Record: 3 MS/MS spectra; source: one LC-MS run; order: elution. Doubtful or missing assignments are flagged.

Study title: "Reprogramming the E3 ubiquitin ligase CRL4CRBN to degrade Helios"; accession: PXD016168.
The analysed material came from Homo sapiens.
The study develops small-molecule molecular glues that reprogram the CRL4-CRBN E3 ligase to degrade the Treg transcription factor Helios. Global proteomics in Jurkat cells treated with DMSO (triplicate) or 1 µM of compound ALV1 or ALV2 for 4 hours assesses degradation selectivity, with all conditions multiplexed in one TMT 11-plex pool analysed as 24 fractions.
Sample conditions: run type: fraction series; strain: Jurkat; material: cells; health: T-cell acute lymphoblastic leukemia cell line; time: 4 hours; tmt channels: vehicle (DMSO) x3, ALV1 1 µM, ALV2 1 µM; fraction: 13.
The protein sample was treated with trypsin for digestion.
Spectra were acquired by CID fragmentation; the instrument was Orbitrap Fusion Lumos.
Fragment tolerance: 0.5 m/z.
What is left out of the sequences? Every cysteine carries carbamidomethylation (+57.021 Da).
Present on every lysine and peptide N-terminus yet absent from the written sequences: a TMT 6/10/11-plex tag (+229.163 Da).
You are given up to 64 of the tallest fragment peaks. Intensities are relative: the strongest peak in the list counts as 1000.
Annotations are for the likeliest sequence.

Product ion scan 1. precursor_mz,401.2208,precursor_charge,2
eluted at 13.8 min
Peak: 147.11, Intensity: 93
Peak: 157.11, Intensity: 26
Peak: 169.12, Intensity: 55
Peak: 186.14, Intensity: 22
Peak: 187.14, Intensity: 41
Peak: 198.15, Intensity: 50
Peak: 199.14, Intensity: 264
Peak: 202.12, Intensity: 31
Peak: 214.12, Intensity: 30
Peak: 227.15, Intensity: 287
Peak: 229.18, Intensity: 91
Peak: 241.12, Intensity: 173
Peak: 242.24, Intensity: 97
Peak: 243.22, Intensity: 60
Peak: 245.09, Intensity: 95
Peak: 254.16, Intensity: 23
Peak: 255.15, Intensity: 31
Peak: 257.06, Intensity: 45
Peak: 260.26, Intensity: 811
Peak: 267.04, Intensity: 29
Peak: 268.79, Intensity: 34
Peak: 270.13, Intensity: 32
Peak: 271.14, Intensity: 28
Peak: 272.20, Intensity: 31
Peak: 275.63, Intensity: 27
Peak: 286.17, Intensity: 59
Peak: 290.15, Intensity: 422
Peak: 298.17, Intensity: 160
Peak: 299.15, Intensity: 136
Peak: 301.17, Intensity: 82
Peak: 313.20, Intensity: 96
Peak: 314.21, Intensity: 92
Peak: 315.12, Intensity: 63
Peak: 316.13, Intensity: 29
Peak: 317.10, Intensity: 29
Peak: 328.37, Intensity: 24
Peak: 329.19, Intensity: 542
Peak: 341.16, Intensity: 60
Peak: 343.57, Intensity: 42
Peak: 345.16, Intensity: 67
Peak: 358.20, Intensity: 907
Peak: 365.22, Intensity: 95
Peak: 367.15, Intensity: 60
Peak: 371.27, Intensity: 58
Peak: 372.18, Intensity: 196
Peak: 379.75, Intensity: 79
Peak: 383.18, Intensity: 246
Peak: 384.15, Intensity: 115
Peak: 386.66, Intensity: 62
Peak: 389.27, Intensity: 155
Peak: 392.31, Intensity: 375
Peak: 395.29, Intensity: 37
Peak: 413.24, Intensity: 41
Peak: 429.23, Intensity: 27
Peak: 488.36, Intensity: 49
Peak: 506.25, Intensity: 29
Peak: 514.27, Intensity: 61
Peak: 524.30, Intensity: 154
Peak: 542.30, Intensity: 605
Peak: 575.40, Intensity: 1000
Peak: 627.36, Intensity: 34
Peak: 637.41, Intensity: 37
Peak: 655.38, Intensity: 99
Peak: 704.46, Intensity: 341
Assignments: no ion series assigned
ID: no reliable match

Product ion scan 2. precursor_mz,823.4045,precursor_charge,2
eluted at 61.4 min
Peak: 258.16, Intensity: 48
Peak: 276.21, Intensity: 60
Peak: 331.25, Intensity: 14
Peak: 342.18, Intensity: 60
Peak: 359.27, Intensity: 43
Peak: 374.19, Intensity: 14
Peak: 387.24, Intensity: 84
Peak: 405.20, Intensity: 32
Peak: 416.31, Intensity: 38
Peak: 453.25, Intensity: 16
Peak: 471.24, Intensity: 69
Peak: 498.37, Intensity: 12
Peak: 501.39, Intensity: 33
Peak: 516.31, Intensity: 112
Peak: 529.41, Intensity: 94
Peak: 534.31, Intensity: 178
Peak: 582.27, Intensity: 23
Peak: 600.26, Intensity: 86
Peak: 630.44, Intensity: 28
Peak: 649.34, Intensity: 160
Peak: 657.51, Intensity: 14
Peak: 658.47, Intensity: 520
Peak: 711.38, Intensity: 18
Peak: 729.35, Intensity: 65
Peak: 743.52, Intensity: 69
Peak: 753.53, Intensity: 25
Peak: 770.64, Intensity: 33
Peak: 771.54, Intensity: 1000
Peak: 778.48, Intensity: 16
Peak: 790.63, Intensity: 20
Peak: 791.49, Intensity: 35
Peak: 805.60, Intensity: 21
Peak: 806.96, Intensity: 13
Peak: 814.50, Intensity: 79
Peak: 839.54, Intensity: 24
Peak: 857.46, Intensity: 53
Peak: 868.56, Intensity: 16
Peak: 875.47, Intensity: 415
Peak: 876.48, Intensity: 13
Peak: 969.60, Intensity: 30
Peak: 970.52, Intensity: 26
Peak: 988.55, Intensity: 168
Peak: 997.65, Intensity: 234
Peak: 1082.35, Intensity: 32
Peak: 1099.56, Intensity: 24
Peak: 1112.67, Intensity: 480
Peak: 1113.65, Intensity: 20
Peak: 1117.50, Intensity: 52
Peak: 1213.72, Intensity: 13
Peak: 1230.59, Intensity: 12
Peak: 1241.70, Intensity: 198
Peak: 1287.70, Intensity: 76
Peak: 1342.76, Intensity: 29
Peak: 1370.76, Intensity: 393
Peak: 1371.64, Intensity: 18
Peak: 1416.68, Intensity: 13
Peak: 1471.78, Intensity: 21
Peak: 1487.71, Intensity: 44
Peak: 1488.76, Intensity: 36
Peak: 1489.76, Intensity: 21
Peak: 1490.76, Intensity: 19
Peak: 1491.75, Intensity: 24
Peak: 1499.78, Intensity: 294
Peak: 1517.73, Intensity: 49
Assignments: no ion series assigned
ID: no peptide assigned

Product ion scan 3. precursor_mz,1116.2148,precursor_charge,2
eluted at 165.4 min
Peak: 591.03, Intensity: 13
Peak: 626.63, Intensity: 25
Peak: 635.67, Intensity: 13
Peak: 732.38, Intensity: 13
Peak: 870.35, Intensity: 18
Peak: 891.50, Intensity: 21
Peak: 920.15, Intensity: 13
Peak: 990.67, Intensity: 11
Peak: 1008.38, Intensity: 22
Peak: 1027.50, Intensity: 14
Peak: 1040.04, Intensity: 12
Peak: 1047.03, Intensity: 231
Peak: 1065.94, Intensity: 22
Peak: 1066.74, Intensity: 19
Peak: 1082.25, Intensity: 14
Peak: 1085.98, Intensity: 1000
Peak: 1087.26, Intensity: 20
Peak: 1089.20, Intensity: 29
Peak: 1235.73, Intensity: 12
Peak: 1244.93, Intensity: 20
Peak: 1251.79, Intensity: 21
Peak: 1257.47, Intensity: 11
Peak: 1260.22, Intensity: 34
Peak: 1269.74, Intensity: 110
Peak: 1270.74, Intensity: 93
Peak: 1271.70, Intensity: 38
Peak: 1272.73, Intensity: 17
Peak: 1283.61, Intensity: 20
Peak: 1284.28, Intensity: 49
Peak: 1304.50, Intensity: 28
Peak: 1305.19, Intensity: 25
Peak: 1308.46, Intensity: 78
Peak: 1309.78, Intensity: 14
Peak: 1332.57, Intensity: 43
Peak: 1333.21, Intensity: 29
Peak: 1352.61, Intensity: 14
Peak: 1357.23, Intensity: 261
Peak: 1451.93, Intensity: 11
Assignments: no ion series assigned
ID: unidentified